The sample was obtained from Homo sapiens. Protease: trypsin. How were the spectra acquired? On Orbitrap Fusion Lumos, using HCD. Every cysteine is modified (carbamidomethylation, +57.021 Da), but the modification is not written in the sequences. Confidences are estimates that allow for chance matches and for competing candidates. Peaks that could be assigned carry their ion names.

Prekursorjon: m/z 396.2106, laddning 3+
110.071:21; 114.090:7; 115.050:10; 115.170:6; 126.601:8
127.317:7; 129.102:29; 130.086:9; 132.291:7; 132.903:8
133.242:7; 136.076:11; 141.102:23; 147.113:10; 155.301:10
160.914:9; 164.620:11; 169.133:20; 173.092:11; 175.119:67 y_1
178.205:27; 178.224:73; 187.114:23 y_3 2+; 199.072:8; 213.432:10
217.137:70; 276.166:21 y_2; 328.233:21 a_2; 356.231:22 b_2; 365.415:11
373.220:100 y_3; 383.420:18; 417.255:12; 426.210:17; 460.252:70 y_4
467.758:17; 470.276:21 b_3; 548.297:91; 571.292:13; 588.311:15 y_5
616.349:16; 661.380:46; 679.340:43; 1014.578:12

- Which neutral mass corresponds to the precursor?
  First m/z − 1.00728, then × 3: 1185.610 Da.

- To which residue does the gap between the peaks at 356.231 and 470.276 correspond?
  Gap of 114.045 observed, consistent with residue mass 114.043 for asparagine (N).

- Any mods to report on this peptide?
  Yep: a diglycine remnant of ubiquitin on K1.

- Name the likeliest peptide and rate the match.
  K[GG]LNEQSPTR (firm)

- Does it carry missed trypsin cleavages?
  No missed cleavages.